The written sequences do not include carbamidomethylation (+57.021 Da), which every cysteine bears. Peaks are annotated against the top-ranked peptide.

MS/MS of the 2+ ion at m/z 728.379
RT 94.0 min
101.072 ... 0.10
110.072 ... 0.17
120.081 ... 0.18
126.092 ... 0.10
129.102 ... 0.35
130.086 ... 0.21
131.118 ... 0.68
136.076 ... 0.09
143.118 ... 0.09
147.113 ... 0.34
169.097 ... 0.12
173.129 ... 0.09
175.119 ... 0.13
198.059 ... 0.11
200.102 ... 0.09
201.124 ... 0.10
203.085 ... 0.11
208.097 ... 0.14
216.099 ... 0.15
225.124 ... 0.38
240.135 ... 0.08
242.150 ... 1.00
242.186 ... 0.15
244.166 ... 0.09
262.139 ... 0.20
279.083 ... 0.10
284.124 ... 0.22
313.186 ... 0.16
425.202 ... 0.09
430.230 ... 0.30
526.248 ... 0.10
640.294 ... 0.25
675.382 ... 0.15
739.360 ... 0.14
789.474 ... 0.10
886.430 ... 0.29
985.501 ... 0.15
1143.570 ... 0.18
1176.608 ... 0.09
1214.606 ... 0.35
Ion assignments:
| m/z | ion |
|---|---|
| 101.072 | imm Q |
| 120.081 | imm F |
| 129.102 | y1-H2O |
| 130.086 | y1-NH3 |
| 136.076 | imm Y |
| 147.113 | y1 |
| 173.129 | TV-CO internal |
| 200.102 | QA internal |
| 201.124 | TV internal |
| 216.099 | NT internal |
| 225.124 | b2-NH3 |
| 242.150 | b2 |
| 262.139 | y2 |
| 313.186 | b3 |
| 425.202 | y3 |
| 526.248 | y4 |
| 640.294 | y5 |
| 739.360 | y6 |
| 886.430 | y7 |
| 985.501 | y8 |
| 1143.570 | y10 |
| 1176.608 | b11-H2O |
| 1214.606 | y11 |
Interpretation: LQAGTVFVNTYN[Deamidated]K
P(correct): 99%
Protein: Cytosolic 10-formyltetrahydrofolate dehydrogenase (ALDH1L1, O75891); Species: Homo sapiens; Measured neutral mass: 1454.743 Da; Order not fixed by the main ion series: L1-Q2, G4-T5

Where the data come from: The sample was taken from Homo sapiens. Recorded for this sample: method: Q Exactive, LC-MS/MS. Cleaved with trypsin. Ions fragmented via HCD.